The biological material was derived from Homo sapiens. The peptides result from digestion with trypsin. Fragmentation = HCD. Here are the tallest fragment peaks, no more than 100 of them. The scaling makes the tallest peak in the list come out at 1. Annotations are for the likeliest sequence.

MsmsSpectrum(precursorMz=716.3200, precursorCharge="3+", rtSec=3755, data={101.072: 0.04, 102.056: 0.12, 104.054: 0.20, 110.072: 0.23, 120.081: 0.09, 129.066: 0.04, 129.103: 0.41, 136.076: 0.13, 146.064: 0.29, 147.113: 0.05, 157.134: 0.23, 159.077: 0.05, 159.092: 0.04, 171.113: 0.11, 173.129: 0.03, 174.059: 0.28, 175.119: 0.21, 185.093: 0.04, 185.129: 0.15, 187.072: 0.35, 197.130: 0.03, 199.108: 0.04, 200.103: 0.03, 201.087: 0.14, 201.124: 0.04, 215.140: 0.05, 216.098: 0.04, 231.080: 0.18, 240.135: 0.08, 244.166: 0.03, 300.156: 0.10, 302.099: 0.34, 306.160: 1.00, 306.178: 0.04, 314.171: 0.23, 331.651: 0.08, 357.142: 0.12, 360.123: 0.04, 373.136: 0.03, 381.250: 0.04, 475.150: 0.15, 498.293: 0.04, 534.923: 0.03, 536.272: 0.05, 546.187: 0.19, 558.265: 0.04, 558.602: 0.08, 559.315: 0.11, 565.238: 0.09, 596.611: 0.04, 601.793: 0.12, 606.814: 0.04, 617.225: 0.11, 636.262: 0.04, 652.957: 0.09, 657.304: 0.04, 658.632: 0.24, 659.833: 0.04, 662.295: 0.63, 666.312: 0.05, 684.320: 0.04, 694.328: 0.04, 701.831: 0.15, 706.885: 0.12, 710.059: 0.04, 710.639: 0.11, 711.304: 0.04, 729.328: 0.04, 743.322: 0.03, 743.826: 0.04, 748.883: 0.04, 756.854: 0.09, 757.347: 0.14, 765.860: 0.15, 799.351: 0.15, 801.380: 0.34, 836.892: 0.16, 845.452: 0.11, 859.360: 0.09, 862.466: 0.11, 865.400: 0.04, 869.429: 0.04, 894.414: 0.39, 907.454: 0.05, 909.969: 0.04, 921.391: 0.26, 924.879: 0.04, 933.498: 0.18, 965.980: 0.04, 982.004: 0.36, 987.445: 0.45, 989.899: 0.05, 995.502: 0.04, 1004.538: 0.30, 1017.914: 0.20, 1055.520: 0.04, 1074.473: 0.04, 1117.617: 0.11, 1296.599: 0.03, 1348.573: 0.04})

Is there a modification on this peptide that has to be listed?
Reportable modification: yes; acetylation on the N-terminus.

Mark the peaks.
y_1 = 175.119; y_2 = 306.160; y_5 = 565.238; y_6 = 662.295; y_6++ = 331.651; y_7 = 799.351; y_9 = 1074.473; y_10++ = 601.793; y_11++ = 666.312; y_12++ = 701.831; y_13++ = 765.860; y_14++ = 801.380; y_15++ = 836.892; y_16++ = 894.414; y_16+++ = 596.611; y_18++ = 987.445; y_18+++ = 658.632; b_1 = 174.059; b_2 = 231.080; b_3 = 360.123; b_4 = 475.150; b_5 = 546.187; b_6 = 617.225; b_13++ = 743.322; b_17++ = 921.391; y_11-H2O++ = 657.304; y_13-H2O++ = 756.854; y_13-NH3++ = 757.347; a_1 = 146.064; precursor-NH3+++ = 710.639; internal GE-CO = 159.077; internal GE = 187.072; internal AQ = 200.103; internal AE = 201.087; internal GED = 302.099; internal PGSD = 357.142; internal GEDA = 373.136; immonium Q = 101.072; immonium E = 102.056; immonium M = 104.054; immonium H = 110.072; immonium F = 120.081; b_13++ isotope = 743.826

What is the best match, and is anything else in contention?
(ac)-MGEDAAQAEKFQHPGSDMR (prob. 90%)